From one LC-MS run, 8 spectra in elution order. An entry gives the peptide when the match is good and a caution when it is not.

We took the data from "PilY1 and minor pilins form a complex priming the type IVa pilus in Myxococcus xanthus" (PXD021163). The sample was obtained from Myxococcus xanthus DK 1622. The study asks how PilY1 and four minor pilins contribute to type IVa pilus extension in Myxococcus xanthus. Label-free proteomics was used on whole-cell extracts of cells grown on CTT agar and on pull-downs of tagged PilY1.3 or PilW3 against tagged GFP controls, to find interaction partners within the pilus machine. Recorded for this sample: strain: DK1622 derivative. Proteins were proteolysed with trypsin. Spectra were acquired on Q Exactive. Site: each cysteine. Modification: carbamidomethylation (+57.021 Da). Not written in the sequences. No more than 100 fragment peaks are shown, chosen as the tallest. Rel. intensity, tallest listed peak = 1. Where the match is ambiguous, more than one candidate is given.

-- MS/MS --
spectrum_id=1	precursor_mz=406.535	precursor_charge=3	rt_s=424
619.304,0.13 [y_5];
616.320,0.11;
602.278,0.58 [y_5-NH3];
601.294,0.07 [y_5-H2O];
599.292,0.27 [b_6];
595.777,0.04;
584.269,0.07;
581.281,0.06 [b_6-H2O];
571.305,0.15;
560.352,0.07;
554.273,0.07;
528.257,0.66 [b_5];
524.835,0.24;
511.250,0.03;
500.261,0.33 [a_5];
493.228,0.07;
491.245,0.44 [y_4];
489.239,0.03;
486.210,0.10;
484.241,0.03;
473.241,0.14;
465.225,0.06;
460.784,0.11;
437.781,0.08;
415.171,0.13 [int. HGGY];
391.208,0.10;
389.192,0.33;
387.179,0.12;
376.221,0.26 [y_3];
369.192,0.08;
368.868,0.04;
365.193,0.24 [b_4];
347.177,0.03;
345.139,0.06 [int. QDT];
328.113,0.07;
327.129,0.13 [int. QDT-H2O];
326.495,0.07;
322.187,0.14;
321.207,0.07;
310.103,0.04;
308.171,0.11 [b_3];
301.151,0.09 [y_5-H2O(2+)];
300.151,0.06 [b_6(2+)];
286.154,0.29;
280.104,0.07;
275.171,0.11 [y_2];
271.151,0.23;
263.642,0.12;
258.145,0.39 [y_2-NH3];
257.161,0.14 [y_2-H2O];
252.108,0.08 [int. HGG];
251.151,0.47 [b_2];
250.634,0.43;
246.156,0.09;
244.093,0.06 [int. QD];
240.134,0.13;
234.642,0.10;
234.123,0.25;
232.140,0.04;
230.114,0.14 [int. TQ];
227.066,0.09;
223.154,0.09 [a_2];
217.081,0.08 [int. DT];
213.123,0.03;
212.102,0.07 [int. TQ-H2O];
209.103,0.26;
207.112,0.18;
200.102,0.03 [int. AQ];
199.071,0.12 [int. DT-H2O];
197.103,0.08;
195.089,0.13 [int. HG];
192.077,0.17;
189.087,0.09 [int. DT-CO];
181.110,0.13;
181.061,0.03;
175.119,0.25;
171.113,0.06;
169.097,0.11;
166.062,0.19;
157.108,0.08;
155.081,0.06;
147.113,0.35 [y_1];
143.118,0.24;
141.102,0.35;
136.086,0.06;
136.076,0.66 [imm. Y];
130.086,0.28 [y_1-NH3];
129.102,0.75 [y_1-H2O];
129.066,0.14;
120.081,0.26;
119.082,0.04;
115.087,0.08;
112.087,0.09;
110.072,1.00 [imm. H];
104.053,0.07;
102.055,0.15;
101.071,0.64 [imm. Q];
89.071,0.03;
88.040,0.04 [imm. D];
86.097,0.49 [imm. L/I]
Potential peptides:
  LHGGYAQDTQK (99%)
Monoisotopic mass: 1216.5836 Da | Backbone bonds with an ion: 9 of 10 | Taxon: Myxococcus xanthus

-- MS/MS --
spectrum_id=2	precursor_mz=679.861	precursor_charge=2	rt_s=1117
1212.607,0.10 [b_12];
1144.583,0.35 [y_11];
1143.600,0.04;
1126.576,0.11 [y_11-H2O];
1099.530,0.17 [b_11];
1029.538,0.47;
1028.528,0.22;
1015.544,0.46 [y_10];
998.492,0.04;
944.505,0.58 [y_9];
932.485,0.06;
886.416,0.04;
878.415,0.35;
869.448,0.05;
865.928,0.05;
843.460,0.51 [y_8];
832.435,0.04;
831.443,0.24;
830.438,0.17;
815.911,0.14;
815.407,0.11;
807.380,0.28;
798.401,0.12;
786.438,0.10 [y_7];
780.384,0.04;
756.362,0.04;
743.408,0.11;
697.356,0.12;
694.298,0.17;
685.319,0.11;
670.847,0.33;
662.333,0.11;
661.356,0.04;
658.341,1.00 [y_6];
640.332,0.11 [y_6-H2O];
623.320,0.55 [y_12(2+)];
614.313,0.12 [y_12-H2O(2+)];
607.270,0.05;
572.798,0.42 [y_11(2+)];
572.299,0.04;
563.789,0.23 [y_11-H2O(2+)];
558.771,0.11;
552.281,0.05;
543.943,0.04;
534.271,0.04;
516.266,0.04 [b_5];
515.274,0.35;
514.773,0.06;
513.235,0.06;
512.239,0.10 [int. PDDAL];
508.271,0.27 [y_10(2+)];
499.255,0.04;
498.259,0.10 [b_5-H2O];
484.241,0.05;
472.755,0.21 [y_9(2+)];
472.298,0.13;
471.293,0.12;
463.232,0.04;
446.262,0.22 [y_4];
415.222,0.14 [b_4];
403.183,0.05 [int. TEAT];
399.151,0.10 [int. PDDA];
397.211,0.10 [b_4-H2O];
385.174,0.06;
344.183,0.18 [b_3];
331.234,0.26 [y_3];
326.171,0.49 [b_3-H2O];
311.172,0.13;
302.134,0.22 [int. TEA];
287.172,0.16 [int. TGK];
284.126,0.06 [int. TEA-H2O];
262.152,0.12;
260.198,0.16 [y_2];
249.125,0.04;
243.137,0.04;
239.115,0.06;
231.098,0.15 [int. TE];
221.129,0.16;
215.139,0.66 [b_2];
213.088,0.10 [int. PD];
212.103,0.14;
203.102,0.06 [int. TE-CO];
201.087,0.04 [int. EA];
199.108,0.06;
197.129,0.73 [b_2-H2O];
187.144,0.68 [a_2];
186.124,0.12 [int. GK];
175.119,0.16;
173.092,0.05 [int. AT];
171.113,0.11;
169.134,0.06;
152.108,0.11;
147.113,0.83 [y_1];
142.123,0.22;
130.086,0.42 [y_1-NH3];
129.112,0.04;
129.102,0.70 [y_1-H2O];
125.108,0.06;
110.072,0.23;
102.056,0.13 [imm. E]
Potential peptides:
  LTEATGKPDDALK (99%)
Monoisotopic mass: 1357.7089 Da | Backbone bonds with an ion: 11 of 12 | Taxon: Myxococcus xanthus
Likely also present: ELTHALSSEESR [z=2] - y_1 175.119, y_2 262.152, b_5 552.281, y_5 607.270, y_6 694.298, y_7 807.380

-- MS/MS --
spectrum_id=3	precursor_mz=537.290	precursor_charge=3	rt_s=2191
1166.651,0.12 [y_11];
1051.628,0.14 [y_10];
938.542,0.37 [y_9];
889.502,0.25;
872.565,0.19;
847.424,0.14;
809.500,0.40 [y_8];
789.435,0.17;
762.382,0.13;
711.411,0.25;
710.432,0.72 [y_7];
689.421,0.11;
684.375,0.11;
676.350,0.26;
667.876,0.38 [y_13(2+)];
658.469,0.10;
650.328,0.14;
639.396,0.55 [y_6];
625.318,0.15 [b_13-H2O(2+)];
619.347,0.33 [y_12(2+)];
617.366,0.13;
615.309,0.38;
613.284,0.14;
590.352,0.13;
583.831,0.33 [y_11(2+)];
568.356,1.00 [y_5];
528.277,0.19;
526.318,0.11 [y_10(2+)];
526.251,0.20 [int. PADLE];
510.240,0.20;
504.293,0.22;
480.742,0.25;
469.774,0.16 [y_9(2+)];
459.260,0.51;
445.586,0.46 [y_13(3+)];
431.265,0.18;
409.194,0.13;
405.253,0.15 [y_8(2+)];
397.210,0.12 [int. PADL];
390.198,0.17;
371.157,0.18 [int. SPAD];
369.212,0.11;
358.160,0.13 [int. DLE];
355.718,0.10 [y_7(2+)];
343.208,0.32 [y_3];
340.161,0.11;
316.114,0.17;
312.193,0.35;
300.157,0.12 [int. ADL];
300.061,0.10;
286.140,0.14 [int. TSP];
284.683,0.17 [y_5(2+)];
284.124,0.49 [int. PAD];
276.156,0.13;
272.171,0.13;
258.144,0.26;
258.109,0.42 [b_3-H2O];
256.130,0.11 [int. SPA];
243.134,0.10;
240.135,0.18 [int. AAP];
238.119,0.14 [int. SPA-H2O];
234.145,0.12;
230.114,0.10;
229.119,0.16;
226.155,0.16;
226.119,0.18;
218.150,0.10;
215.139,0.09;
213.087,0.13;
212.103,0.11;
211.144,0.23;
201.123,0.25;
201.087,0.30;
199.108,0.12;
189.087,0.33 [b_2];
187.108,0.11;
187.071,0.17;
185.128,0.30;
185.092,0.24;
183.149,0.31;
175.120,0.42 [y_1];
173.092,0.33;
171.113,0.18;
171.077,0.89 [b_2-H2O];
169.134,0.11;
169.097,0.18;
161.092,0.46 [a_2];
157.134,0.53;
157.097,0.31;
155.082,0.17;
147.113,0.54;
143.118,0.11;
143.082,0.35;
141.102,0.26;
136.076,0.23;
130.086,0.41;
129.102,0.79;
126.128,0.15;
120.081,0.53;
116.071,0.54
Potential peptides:
  STSPADLEVAAPKPAR (99%)
Monoisotopic mass: 1608.8471 Da | Backbone bonds with an ion: 12 of 15 | Taxon: Myxococcus xanthus

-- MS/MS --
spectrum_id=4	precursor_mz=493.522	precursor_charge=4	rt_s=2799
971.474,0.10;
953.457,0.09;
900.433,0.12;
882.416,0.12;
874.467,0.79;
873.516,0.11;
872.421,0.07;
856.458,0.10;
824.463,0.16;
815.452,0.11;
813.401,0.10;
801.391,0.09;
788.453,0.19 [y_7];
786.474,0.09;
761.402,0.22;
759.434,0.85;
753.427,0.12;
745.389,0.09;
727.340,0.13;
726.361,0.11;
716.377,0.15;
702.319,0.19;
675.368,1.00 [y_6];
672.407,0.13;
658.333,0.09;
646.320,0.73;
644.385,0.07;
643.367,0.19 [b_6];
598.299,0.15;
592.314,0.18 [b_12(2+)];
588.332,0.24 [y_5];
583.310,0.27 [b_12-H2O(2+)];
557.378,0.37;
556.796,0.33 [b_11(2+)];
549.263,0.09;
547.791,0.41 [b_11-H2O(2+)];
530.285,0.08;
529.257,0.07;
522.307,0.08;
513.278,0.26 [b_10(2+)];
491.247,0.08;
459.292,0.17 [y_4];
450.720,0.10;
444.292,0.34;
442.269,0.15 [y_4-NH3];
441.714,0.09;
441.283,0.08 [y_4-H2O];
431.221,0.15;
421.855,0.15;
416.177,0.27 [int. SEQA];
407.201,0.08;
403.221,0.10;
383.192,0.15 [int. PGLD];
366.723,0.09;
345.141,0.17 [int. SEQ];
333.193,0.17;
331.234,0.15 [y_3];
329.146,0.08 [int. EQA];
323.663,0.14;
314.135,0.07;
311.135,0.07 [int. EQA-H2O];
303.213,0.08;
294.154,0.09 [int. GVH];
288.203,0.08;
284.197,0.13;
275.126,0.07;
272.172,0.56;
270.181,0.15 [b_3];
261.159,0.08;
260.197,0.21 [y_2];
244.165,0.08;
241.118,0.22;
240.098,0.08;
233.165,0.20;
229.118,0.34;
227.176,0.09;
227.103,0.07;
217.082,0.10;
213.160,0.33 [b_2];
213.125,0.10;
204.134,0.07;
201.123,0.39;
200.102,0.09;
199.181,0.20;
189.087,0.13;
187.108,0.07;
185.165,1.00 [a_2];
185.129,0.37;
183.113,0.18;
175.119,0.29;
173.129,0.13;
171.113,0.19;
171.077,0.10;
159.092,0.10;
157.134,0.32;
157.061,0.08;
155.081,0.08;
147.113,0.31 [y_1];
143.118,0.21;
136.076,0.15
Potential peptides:
  IVGVHHPGLDSALSEQALK (99%)
Monoisotopic mass: 1970.0585 Da | Backbone bonds with an ion: 12 of 18 | Taxon: Myxococcus xanthus

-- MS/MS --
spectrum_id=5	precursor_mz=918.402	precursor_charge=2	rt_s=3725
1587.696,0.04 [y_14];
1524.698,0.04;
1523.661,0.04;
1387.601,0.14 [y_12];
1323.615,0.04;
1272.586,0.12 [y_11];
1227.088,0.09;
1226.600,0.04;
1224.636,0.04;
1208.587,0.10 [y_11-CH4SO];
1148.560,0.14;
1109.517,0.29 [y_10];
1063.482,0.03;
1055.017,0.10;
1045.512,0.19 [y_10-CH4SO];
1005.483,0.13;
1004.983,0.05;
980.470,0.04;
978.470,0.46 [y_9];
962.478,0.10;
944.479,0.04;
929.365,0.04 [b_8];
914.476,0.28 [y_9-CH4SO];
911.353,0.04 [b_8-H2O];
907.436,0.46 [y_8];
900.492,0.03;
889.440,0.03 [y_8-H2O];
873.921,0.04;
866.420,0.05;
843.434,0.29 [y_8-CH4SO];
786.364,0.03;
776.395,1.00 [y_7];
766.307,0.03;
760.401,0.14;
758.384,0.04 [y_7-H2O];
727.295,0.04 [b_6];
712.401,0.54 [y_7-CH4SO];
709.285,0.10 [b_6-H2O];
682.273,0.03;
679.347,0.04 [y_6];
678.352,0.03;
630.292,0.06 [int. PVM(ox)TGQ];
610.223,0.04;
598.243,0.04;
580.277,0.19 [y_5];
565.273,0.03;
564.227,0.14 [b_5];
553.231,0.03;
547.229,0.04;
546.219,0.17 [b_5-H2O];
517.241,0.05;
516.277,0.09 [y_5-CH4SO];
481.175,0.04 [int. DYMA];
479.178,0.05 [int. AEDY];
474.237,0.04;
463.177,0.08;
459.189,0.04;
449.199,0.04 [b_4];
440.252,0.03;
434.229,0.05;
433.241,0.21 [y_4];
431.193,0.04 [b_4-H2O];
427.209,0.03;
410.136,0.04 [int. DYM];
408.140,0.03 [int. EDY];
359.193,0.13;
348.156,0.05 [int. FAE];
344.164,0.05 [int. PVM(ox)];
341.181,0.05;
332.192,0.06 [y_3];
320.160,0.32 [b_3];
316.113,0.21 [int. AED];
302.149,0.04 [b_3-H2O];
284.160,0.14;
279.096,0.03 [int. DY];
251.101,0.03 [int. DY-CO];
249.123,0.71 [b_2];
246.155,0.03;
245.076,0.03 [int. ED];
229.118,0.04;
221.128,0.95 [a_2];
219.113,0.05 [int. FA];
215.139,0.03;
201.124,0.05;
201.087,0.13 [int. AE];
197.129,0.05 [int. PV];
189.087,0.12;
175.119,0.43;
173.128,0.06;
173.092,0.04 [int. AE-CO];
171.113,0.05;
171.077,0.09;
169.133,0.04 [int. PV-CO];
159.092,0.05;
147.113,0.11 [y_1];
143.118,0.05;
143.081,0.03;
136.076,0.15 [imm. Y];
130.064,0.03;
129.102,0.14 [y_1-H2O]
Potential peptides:
  TFAEDYMAMPVM(ox)TGQK (99%)
Monoisotopic mass: 1834.7940 Da | Backbone bonds with an ion: 13 of 15 | Taxon: Myxococcus xanthus

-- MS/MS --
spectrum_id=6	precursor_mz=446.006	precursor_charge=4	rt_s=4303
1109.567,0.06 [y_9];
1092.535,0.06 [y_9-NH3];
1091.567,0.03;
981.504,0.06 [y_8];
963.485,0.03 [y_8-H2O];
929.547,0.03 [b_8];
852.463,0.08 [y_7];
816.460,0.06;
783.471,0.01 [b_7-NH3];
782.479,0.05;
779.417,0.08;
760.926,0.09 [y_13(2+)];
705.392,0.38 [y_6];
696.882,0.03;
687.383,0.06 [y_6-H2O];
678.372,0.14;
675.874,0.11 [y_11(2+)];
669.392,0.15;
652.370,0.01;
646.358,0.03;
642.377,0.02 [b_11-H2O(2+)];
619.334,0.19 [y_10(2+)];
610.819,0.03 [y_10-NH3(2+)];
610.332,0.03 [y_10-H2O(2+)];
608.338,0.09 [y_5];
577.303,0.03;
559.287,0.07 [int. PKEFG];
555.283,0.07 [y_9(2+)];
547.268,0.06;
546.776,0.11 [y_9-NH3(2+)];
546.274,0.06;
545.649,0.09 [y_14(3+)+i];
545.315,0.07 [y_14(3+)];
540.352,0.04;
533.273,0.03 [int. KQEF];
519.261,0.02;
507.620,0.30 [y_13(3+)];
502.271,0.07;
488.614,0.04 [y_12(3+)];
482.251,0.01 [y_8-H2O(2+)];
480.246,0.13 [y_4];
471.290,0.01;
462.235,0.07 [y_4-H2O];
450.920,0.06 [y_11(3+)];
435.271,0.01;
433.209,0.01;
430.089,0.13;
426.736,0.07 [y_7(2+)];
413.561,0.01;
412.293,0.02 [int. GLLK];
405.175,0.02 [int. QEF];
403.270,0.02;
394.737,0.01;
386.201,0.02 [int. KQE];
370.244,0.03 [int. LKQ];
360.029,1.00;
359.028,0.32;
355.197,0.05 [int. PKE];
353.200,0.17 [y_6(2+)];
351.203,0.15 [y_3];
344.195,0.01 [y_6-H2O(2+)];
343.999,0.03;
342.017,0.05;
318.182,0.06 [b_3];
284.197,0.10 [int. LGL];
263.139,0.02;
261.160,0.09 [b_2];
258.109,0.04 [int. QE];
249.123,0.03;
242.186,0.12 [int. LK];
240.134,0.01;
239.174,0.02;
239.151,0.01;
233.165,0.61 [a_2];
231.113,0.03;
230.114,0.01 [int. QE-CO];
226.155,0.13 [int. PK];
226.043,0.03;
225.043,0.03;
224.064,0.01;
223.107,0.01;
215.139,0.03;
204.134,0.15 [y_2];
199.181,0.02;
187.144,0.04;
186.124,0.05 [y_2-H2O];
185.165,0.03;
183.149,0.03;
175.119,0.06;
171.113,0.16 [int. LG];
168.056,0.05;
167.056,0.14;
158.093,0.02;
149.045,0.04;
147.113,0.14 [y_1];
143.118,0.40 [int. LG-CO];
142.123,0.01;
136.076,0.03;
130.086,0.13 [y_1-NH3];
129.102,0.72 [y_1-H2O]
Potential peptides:
  FLGLLKQEFPKEFGK (50%)
  FLGILKQEFPKEFGK (50%)

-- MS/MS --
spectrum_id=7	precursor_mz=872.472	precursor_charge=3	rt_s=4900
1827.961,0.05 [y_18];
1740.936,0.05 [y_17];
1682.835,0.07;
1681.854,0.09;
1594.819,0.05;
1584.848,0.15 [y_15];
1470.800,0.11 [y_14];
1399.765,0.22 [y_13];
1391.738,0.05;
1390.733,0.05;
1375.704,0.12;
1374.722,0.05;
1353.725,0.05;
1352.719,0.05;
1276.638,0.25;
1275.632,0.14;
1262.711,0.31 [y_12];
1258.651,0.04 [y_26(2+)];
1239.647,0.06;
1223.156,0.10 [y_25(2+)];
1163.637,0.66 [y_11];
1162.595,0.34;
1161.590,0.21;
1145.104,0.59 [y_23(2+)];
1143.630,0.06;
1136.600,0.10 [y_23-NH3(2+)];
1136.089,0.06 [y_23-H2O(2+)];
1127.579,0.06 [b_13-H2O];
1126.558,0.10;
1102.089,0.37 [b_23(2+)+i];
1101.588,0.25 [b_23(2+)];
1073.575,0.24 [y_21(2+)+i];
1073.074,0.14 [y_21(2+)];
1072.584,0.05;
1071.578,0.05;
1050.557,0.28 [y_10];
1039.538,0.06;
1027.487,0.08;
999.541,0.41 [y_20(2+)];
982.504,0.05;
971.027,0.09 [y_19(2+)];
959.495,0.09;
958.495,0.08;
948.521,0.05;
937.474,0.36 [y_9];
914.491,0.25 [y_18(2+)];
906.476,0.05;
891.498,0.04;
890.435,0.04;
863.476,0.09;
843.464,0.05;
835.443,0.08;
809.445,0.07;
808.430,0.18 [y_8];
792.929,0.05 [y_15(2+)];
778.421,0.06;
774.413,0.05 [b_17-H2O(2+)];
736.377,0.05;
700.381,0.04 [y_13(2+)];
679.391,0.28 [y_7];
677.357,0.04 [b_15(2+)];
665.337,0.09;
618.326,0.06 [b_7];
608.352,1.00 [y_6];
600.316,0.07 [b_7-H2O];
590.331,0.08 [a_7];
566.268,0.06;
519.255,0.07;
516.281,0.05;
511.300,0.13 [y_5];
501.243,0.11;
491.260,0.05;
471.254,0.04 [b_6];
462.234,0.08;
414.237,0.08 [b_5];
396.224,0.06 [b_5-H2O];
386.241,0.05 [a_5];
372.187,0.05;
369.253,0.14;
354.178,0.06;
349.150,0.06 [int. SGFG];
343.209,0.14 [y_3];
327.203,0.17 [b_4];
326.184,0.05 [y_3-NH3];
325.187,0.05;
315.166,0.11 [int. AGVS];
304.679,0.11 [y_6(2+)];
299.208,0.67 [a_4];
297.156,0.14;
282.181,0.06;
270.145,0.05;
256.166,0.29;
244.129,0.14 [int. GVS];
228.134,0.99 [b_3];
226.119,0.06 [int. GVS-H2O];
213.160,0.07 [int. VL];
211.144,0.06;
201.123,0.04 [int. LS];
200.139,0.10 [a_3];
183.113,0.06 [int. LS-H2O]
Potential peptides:
  VAGVSGFGLSGVNAHVLIEEAPPAPAR (99%)
Monoisotopic mass: 2614.3867 Da | Backbone bonds with an ion: 23 of 26 | Taxon: Myxococcus xanthus

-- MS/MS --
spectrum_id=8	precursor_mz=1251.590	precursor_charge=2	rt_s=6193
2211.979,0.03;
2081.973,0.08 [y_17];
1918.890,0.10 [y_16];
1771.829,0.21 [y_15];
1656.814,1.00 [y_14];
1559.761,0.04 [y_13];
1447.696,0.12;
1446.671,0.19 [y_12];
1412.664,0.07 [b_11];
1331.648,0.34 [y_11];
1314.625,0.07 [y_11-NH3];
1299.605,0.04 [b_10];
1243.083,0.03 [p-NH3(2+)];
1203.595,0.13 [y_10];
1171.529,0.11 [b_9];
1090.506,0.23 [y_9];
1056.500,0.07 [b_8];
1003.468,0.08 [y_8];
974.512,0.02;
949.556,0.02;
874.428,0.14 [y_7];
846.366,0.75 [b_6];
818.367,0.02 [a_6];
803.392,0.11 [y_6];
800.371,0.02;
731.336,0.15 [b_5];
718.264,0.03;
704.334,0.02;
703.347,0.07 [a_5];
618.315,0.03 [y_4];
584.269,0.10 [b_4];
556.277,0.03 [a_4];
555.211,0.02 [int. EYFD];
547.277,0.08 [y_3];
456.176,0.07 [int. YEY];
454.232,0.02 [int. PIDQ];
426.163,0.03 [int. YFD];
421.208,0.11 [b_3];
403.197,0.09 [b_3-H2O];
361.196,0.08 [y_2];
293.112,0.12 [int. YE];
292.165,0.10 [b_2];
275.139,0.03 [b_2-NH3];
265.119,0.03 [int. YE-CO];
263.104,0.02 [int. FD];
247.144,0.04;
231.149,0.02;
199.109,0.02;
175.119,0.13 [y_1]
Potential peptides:
  KYEYFDPIDQLSEAGQAWWR (99%)
Monoisotopic mass: 2501.1652 Da | Backbone bonds with an ion: 17 of 19 | Taxon: Myxococcus xanthus